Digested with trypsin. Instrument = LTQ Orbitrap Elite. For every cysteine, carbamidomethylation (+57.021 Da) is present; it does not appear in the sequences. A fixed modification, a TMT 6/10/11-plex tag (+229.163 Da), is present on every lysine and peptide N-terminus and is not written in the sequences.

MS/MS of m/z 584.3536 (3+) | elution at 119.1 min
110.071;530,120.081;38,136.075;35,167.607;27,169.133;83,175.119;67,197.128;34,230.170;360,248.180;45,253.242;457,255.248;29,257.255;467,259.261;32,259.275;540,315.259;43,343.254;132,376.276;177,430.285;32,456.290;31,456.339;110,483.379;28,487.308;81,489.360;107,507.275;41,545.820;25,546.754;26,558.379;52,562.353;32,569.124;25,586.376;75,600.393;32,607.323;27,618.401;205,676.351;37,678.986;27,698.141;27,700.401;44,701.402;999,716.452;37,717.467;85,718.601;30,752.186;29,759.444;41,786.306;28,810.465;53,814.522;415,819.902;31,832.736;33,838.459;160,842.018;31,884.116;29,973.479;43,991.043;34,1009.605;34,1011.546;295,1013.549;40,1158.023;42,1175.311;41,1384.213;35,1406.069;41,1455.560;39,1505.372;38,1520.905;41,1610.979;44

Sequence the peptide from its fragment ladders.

The precursor m/z of 584.3536 at charge 3+ translates to a neutral mass of 1750.039 Da.

y ions: C-terminus first, starting mass water plus a proton (19.018):
y1 376.276: +357.258 = K(+229.16)
y2 489.360: +113.084 = L/I
y3 618.401: +129.041 = E
y4 717.467: +99.066 = V
y5 814.522: +97.055 = P
The last y ion falls 936.52 short of MH+, which corresponds to a stretch that the mass alone does not identify

b series | from N-terminus | start H+ (1.007):
b1 343.254: +342.247 = L/I with the terminal +229.16
b2 430.285: +87.031 = S
b3 487.308: +57.023 = G
b4 586.376: +99.068 = V
b5 701.402: +115.026 = D
b6 838.459: +137.057 = H

Between the cleavages of b 838.459 and y 814.522, by the precursor mass: 99.07 = V

The match is ISGVDHVPVELK (calculated mass 1750.039 Da). The masses do not tell L from I, so that choice is not read from the ladders.

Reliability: 99%
Fragment annotation:
- H immonium, 110.071
- internal-VP-28, 169.133
- internal-VP, 197.128
- tag ion, 230.170
- a1, 315.259
- b1, 343.254
- y1, 376.276
- b2, 430.285
- b3, 487.308
- y2, 489.360
- a4, 558.379
- b4, 586.376
- y3-18, 600.393
- y3, 618.401
- b5, 701.402
- y4, 717.467
- a6, 810.465
- y5, 814.522
- b6, 838.459